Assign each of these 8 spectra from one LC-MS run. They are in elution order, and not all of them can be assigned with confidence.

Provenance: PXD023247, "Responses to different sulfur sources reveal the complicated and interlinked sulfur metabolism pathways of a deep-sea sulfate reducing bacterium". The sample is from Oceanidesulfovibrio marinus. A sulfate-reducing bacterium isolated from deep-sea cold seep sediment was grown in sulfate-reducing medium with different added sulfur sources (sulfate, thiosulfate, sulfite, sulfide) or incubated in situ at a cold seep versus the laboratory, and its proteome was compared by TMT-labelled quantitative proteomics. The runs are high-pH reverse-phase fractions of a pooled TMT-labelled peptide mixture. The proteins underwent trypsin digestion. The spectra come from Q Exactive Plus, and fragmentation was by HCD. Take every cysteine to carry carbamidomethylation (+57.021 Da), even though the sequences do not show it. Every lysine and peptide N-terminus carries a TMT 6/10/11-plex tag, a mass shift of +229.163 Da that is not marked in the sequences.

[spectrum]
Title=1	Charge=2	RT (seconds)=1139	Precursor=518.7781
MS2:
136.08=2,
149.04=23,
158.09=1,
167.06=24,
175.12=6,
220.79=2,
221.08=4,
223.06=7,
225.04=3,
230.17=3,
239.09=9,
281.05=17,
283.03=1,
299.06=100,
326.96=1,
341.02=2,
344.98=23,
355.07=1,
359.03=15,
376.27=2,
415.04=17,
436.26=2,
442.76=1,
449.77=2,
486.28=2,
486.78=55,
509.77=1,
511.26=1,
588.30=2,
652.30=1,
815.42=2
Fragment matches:
- y1+ +R, 175.12
- b4+, 652.30
- y1-NH3+, 158.09
- b4-CH4SO+, 588.30
- precursor-CH4SO++, 486.78
- precursor-H2O++, 509.77
- intact tag, 230.17
Assignment: SMM(+15.99)GPLR, possible; alternatively SM(+15.99)MGPLR, possible

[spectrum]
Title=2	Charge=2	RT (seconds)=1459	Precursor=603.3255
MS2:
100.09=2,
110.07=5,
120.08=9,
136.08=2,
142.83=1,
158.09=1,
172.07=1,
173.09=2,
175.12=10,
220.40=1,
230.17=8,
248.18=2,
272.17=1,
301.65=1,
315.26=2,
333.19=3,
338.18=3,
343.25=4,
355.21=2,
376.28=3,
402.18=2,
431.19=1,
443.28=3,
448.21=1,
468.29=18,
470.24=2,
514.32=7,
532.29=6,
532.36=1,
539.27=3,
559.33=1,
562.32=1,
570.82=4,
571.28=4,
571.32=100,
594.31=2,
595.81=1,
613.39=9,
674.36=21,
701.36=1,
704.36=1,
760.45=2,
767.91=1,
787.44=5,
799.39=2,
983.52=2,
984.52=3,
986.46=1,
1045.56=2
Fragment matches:
- y1+ +R, 175.12
- y4+ +LPM(+15.99), 532.29
- b1+ +L, 343.25
- b3+ +SE, 559.33
- b4+ +D, 674.36
- b5+ +L, 787.44
- y1-NH3+, 158.09
- y3-CH4SO+, 355.21
- y3-NH3+, 402.18
- y4-CH4SO+, 468.29
- y7-CH4SO+, 799.39
- a1+, 315.26
- precursor-CH4SO++, 571.32
- intact tag, 230.17
Assignment: LSEDLPM(+15.99)R, confident

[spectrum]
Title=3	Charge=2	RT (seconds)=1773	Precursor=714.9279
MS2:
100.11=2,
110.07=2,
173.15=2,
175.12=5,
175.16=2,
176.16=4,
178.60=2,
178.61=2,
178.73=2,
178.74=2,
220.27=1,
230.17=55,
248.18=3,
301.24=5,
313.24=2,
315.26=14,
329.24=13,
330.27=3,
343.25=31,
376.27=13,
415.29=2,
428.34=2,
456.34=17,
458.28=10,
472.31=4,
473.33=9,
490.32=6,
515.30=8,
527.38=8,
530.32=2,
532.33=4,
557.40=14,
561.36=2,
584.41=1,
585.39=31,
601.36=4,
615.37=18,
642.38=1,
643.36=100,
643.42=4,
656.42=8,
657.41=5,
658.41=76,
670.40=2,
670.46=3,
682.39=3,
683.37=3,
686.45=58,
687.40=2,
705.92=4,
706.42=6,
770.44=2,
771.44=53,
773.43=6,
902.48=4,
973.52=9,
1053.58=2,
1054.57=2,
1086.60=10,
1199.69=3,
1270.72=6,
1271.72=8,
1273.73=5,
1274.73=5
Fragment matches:
- y1+ +K, 376.27
- y2+ +N, 490.32
- y3+ +A, 561.36
- y4+ +P, 658.41
- y5+ +D, 773.43
- y6+ +E, 902.48
- y7+ +A, 973.52
- y8+ +I, 1086.60
- b1+ +I, 343.25
- b2+ +I, 456.34
- b3+ +A, 527.38
- b4+ +E, 656.42
- b5+ +D, 771.44
- b8+ +PAN, 1053.58
- y2-H2O+, 472.31
- a1+, 315.26
- a2+, 428.34
- precursor-H2O++, 705.92
- intact tag, 230.17
- precursor-H2O++ iso1, 706.42
- b8+ iso1, 1054.57
Assignment: IIAEDPANK, confident

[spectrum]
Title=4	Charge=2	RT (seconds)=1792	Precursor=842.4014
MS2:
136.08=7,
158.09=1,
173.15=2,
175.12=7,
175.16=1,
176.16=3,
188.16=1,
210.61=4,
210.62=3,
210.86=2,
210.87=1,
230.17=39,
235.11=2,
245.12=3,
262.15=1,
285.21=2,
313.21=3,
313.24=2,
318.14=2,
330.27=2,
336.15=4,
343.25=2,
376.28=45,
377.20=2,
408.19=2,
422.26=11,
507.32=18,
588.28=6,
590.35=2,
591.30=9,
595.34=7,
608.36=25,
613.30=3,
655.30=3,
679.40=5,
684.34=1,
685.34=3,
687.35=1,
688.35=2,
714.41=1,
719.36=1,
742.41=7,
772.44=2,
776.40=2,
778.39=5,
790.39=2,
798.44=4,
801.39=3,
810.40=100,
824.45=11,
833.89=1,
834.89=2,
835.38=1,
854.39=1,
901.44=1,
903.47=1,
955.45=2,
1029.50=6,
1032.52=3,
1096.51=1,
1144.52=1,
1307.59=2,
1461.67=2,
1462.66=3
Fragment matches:
- y1+ +R, 175.12
- y2+ +S, 262.15
- y4+ +YY, 588.28
- y7+ +ALE, 901.44
- y8+ +Q, 1029.50
- y9+ +D, 1144.52
- y10+ +Y, 1307.59
- b1+ +M(+15.99), 377.20
- b3+ +YD, 655.30
- b5+ +QA, 854.39
- b7+ +LE, 1096.51
- y1-NH3+, 158.09
- y2-NH3+, 245.12
- y3-NH3+, 408.19
- b3-CH4SO+, 591.30
- b4-CH4SO+, 719.36
- b5-CH4SO+, 790.39
- b6-CH4SO+, 903.47
- b7-CH4SO+, 1032.52
- precursor-CH4SO++, 810.40
- precursor-NH3++, 833.89
- Imm-Y, 136.08
- intact tag, 230.17
Assignment: M(+15.99)YDQALEYYSR, probable

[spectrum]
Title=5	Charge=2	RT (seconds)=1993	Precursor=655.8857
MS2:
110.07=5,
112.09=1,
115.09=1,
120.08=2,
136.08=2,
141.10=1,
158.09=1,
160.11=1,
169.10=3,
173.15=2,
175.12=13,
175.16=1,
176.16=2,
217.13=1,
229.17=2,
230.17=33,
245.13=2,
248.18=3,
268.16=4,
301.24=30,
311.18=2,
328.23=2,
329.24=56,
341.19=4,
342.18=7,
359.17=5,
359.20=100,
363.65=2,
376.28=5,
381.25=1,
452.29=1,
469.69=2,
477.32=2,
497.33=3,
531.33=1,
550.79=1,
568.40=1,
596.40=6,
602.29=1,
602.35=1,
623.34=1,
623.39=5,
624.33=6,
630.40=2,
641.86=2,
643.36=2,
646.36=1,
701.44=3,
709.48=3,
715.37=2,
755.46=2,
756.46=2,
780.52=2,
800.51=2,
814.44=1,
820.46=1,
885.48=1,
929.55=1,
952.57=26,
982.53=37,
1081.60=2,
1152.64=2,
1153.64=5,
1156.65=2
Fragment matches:
- y1+ +R, 175.12
- y3+ +PS, 359.20
- y6+ +AGD, 602.29
- y7+ +L, 715.37
- y8+ +V, 814.44
- y9+ +A, 885.48
- y10+ +P, 982.53
- b1+ +V, 329.24
- b3+ +PA, 497.33
- b4+ +V, 596.40
- b5+ +L, 709.48
- b6+ +A, 780.52
- b8+ +GD, 952.57
- y1-NH3+, 158.09
- y3-H2O+, 341.19
- y3-NH3+, 342.18
- a1+, 301.24
- a4+, 568.40
- internal PA-CO, 141.10
- internal PA, 169.10
- internal PAV, 268.16
- internal PAVL, 381.25
- internal PAVLA, 452.29
- Imm-R-NH3, 112.09
- intact tag, 230.17
Assignment: VPAVLAGDPSR, confident

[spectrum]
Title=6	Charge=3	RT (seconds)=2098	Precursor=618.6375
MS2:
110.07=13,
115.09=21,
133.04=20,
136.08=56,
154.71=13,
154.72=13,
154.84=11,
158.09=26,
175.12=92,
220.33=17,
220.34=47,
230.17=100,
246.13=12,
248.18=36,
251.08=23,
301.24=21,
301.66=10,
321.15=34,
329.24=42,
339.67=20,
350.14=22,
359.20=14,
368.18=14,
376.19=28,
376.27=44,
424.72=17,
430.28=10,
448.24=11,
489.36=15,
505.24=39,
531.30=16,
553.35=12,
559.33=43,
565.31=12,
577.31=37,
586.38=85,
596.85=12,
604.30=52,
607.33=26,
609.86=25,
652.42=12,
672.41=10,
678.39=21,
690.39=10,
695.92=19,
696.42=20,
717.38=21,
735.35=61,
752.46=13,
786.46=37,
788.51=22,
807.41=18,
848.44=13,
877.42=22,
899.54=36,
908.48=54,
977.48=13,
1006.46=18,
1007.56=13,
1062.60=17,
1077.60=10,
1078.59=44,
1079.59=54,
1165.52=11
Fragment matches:
- y1+ +R, 175.12
- y3+ +SN, 376.19
- y4+ +E, 505.24
- y5+ +V, 604.30
- y6+ +L, 717.38
- y6++, 359.20
- y7+ +C, 877.42
- y8+ +E, 1006.46
- b3+ +TEA, 531.30
- b5+ +M(+15.99)G, 735.35
- b6+ +L, 848.44
- b7+ +E, 977.48
- y1-NH3+, 158.09
- Imm-C(cam), 133.04
- intact tag, 230.17
Assignment: TEAM(+15.99)GLECLVESNR, confident
Probable co-eluting peptide: VTELGGLYR/2 at m/z 618.86, with b2+ 430.28, b3+ 559.33, y5+ 565.31, b4+ 672.41, b6+ 786.46, b7+ 899.54, y8+ 908.48, b8+ 1062.60

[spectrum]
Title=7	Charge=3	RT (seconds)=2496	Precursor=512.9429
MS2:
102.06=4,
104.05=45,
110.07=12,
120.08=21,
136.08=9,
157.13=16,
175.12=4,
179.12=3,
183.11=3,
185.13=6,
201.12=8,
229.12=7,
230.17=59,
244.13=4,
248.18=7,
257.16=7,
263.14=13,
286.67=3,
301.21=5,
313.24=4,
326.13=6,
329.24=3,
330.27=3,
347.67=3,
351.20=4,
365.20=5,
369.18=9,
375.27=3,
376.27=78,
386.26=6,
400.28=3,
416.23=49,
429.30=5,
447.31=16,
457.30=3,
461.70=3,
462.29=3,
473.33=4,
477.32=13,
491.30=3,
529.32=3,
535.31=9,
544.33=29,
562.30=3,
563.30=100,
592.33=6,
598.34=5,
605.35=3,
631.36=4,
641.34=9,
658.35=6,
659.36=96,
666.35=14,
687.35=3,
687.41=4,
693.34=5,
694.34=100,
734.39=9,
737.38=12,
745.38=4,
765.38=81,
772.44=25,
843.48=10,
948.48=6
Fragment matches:
- y1+ +R, 175.12
- y5+, 694.34
- y5++, 347.67
- y6+ +A, 765.38
- b1+ +A, 301.21
- b2+ +V, 400.28
- b6+, 772.44
- b7+ +A, 843.48
- a3+, 473.33
- Imm-M, 104.05
- intact tag, 230.17
Assignment: AVTGVDAVM(+15.99)CLR, likely

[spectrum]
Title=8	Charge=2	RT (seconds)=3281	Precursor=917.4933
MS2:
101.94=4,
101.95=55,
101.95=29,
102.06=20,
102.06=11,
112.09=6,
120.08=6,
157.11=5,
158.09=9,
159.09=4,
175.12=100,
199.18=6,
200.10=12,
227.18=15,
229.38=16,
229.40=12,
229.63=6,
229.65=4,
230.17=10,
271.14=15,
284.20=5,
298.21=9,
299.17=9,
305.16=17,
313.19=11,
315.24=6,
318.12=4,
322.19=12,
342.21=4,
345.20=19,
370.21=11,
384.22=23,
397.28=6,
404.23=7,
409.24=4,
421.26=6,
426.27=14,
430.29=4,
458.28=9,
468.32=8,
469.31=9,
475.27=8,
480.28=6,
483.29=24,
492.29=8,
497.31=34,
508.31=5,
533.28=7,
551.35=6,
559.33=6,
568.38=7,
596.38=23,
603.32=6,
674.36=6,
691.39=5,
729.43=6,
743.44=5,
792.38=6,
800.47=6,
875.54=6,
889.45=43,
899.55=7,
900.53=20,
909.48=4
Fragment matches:
- y1+ +R, 175.12
- y6+, 792.38
- b1+ +D, 345.20
- b2+ +I, 458.28
- b3+ +T, 559.33
- b5+ +GL, 729.43
- b6+ +A, 800.47
- y1-H2O+, 157.11
- y1-NH3+, 158.09
- y2-NH3+, 318.12
- a2+, 430.29
- internal LAL, 298.21
- Imm-R-NH3, 112.09
- Imm-W, 159.09
- intact tag, 230.17
Assignment: DITGLALESALWCR, confident